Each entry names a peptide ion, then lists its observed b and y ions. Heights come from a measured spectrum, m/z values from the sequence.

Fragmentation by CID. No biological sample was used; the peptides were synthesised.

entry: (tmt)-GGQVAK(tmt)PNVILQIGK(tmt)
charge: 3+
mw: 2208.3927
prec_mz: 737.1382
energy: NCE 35
(287.192, 10) "b1"; (376.276, 80) "y1"; (433.297, 440) "y2"; (472.272, 70) "b3"; (500.342, 649) "y7^2"; (546.381, 320) "y3";
(548.848, 10) "b7^2"; (557.363, 20) "y8^2"; (571.340, 70) "b4"; (605.869, 320) "b8^2"; (642.377, 100) "b5"; (655.403, 709) "b9^2";
(674.440, 280) "y4"; (711.945, 999) "b10^2"; (768.487, 599) "b11^2"; (784.519, 60) "y10^2"; (787.524, 440) "y5"; (820.037, 110) "y11^2";
(832.517, 879) "b12^2"; (869.571, 60) "y12^2"; (889.059, 250) "b13^2"; (900.608, 230) "y6"; (917.569, 50) "b14^2"; (933.601, 20) "y13^2";
(962.111, 60) "y14^2"; (999.635, 160) "b6"; (1113.719, 20) "y8"; (1210.772, 230) "y9"; (1535.967, 10) "b11"
//

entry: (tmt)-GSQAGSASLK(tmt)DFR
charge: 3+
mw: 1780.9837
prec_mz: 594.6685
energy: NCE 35
(287.192, 10) "b1"; (322.187, 410) "y2"; (502.282, 20) "b3"; (573.319, 20) "b4"; (673.396, 40) "b10^2"; (730.909, 999) "b11^2";
(804.443, 60) "b12^2"
//

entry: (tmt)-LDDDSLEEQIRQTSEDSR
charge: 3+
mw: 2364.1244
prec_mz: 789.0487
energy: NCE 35
(262.151, 150) "y2"; (377.178, 10) "y3"; (458.281, 40) "b2"; (573.308, 80) "b3"; (610.305, 30) "y10^2"; (674.826, 60) "y11^2";
(688.335, 100) "b4"; (694.300, 20) "y6"; (739.348, 20) "y12^2"; (772.394, 30) "b11^2"; (775.367, 20) "b5"; (822.359, 10) "y7";
(836.423, 10) "b12^2"; (839.406, 130) "y14^2"; (888.451, 30) "b6"; (896.919, 90) "y15^2"; (930.463, 10) "b14^2"; (954.432, 50) "y16^2";
(994.984, 70) "b15^2"; (1011.946, 10) "y17^2"; (1017.494, 60) "b7"; (1052.498, 999) "b16^2"; (1096.014, 40) "b17^2"; (1146.536, 20) "b8"
//

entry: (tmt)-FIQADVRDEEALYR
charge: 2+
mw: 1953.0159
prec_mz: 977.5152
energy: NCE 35
(338.182, 10) "y2"; (377.239, 80) "b1"; (451.266, 30) "y3"; (490.323, 120) "b2"; (522.303, 240) "y4"; (575.796, 70) "y9^2";
(587.825, 40) "b8^2"; (618.381, 100) "b3"; (633.310, 30) "y10^2"; (651.346, 170) "y5"; (652.346, 50) "b9^2"; (668.828, 10) "y11^2";
(689.418, 60) "b4"; (716.867, 50) "b10^2"; (732.857, 30) "y12^2"; (752.386, 30) "b11^2"; (780.389, 500) "y6"; (789.400, 80) "y13^2";
(804.445, 999) "b5"; (808.928, 90) "b12^2"; (890.459, 290) "b13^2"; (895.416, 140) "y7"; (903.514, 50) "b6"; (1051.517, 20) "y8";
(1059.615, 80) "b7"; (1150.585, 619) "y9"; (1174.642, 490) "b8"; (1265.612, 40) "y10"; (1303.684, 120) "b9"; (1336.649, 30) "y11";
(1432.727, 230) "b10"; (1464.708, 30) "y12"; (1503.764, 40) "b11"; (1577.792, 30) "y13"; (1616.848, 40) "b12"; (1779.911, 220) "b13"
//

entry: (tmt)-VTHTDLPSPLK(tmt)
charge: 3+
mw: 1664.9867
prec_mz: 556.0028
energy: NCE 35
(284.176, 30) "b3^2"; (293.710, 509) "y3^2"; (334.700, 40) "b4^2"; (337.226, 30) "y4^2"; (376.276, 380) "y1"; (385.752, 450) "y5^2";
(392.214, 689) "b5^2"; (430.286, 20) "b2"; (442.294, 170) "y6^2"; (448.756, 999) "b6^2"; (489.360, 140) "y2"; (497.282, 250) "b7^2";
(499.808, 20) "y7^2"; (540.798, 599) "b8^2"; (567.345, 40) "b3"; (586.413, 599) "y3"; (589.324, 40) "b9^2"; (645.866, 90) "b10^2";
(669.385, 20) "y10^2"; (673.445, 170) "y4"; (770.497, 589) "y5"; (783.420, 130) "b5"; (883.581, 50) "y6"; (896.504, 529) "b6";
(998.608, 20) "y7"; (1080.589, 30) "b8"
//

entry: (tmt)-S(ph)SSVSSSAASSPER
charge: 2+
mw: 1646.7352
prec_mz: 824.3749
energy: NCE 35
(304.162, 20) "y2"; (359.180, 20) "y7^2"; (397.169, 220) "b1"; (401.214, 250) "y3"; (402.696, 90) "y8^2"; (446.212, 20) "y9^2";
(484.201, 50) "b2"; (488.246, 240) "y4"; (489.728, 100) "y10^2"; (539.262, 20) "y11^2"; (571.233, 60) "b3"; (575.278, 280) "y5";
(626.294, 20) "y13^2"; (646.315, 250) "y6"; (670.301, 80) "b4"; (717.353, 210) "y7"; (757.333, 999) "b5"; (804.385, 210) "y8";
(844.365, 20) "b6"; (891.417, 230) "y9"; (978.449, 490) "y10"; (1002.434, 50) "b8"; (1073.471, 240) "b9"; (1077.517, 170) "y11";
(1160.503, 70) "b10"; (1164.549, 150) "y12"; (1247.535, 60) "b11"; (1251.581, 310) "y13"; (1344.588, 30) "b12"; (1473.631, 100) "b13"
//

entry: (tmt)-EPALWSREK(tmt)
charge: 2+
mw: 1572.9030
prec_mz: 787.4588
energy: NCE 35
(359.213, 310) "b1"; (376.276, 90) "y1"; (456.266, 10) "b2"; (505.318, 50) "y2"; (524.311, 10) "y6^2"; (527.303, 50) "b3";
(535.303, 30) "b7^2"; (559.830, 10) "y7^2"; (599.825, 110) "b8^2"; (608.356, 999) "y8^2"; (640.387, 70) "b4"; (661.419, 20) "y3";
(748.451, 60) "y4"; (826.466, 40) "b5"; (913.498, 10) "b6"; (934.531, 100) "y5"; (1047.615, 50) "y6"; (1069.599, 30) "b7";
(1118.652, 20) "y7"; (1198.642, 140) "b8"; (1215.705, 729) "y8"
//

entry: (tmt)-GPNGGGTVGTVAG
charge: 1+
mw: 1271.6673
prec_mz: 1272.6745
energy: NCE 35
(498.287, 110) "b3"; (555.309, 90) "b4"; (612.330, 140) "b5"; (669.352, 170) "b6"; (770.399, 529) "b7"; (869.468, 669) "b8";
(926.489, 330) "b9"; (986.490, 100) "y12"; (1027.537, 849) "b10"; (1126.605, 999) "b11"; (1197.642, 869) "b12"
//

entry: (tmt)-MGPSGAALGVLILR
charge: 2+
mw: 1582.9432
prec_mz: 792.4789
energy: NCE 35
(288.203, 30) "y2"; (361.211, 400) "b1"; (392.276, 20) "y7^2"; (401.287, 110) "y3"; (418.232, 310) "b2"; (514.371, 80) "y4";
(515.285, 50) "b3"; (583.866, 50) "y12^2"; (602.317, 120) "b4"; (612.377, 20) "y13^2"; (613.440, 40) "y5"; (659.338, 170) "b5";
(670.461, 220) "y6"; (730.376, 270) "b6"; (801.413, 350) "b7"; (854.582, 220) "y8"; (914.497, 220) "b8"; (925.619, 120) "y9";
(971.518, 440) "b9"; (982.641, 210) "y10"; (1069.673, 100) "y11"; (1070.587, 400) "b10"; (1166.726, 539) "y12"; (1183.671, 300) "b11";
(1223.747, 999) "y13"; (1296.755, 200) "b12"; (1409.839, 150) "b13"
//

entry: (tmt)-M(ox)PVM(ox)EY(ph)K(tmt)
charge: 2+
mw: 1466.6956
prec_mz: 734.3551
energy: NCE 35
(376.276, 100) "y1"; (377.206, 639) "b1"; (448.195, 10) "y4^2"; (546.256, 140) "y6^2"; (573.327, 170) "b3"; (619.305, 150) "y2";
(720.362, 30) "b4"; (748.348, 20) "y3"; (849.405, 70) "b5"; (895.383, 190) "y4"; (994.452, 50) "y5"; (1091.505, 999) "y6";
(1092.434, 549) "b6"
//

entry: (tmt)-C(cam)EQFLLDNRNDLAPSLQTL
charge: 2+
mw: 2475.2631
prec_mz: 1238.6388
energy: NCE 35
(390.201, 30) "b1"; (519.243, 80) "b2"; (561.324, 20) "y5"; (614.338, 10) "y11^2"; (647.302, 110) "b3"; (658.377, 180) "y6";
(671.360, 10) "y12^2"; (703.358, 30) "b9^2"; (729.414, 60) "y7"; (760.380, 40) "b10^2"; (785.415, 20) "y14^2"; (794.370, 180) "b4";
(817.893, 350) "b11^2"; (842.498, 60) "y8"; (874.435, 110) "b12^2"; (907.455, 270) "b5"; (909.954, 270) "b13^2"; (915.491, 30) "y16^2";
(957.525, 80) "y9"; (958.480, 100) "b14^2"; (979.521, 20) "y17^2"; (1001.996, 110) "b15^2"; (1020.539, 200) "b6"; (1044.042, 40) "y18^2";
(1058.538, 160) "b16^2"; (1071.568, 30) "y10"; (1122.568, 440) "b17^2"; (1135.566, 999) "b7"; (1173.092, 230) "b18^2"; (1227.669, 20) "y11";
(1249.608, 40) "b8"; (1341.712, 789) "y12"; (1405.710, 70) "b9"; (1456.739, 120) "y13"; (1519.752, 30) "b10"; (1569.823, 100) "y14";
(1634.779, 230) "b11"; (1682.907, 60) "y15"; (1747.864, 120) "b12"; (1818.901, 370) "b13"; (1829.976, 50) "y16"; (1958.034, 30) "y17"
//

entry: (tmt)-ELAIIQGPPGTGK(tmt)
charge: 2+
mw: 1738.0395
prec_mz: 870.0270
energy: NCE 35
(359.213, 110) "b1"; (376.276, 280) "y1"; (433.297, 90) "y2"; (472.297, 210) "b2"; (485.780, 30) "y8^2"; (534.345, 30) "y3";
(542.322, 70) "y9^2"; (543.334, 480) "b3"; (591.366, 90) "y4"; (634.382, 80) "y11^2"; (656.418, 679) "b4"; (688.419, 120) "y5";
(690.924, 20) "y12^2"; (769.502, 689) "b5"; (785.472, 799) "y6"; (842.493, 999) "y7"; (897.561, 559) "b6"; (954.582, 649) "b7";
(970.552, 300) "y8"; (1051.635, 30) "b8"; (1083.636, 430) "y9"; (1148.688, 50) "b9"; (1196.720, 160) "y10"; (1205.709, 20) "b10";
(1267.757, 150) "y11"; (1306.757, 40) "b11"; (1363.778, 130) "b12"; (1380.841, 110) "y12"
//

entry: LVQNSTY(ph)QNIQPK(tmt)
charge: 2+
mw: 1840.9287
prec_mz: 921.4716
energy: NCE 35
(341.218, 10) "b3"; (376.276, 180) "y1"; (455.261, 30) "b4"; (473.328, 999) "y2"; (542.293, 30) "b5"; (600.305, 30) "y7^2";
(601.387, 360) "y3"; (643.341, 30) "b6"; (650.829, 10) "y8^2"; (694.345, 20) "y9^2"; (714.471, 60) "y4"; (751.366, 60) "y10^2";
(815.395, 160) "y11^2"; (828.514, 110) "y5"; (864.930, 90) "y12^2"; (886.371, 220) "b7"; (956.573, 90) "y6"; (1014.429, 80) "b8";
(1128.472, 60) "b9"; (1199.602, 50) "y7"; (1241.556, 240) "b10"; (1300.650, 60) "y8"; (1369.615, 390) "b11"; (1387.682, 50) "y9";
(1466.667, 30) "b12"; (1501.725, 20) "y10"
//

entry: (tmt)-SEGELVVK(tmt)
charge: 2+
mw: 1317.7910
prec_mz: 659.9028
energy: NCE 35
(317.202, 170) "b1"; (376.276, 909) "y1"; (446.245, 559) "b2"; (475.344, 889) "y2"; (503.266, 120) "b3"; (574.413, 500) "y3";
(632.309, 819) "b4"; (687.497, 529) "y4"; (745.393, 689) "b5"; (816.539, 150) "y5"; (844.461, 999) "b6"; (873.561, 679) "y6";
(943.530, 659) "b7"; (1002.603, 250) "y7"
//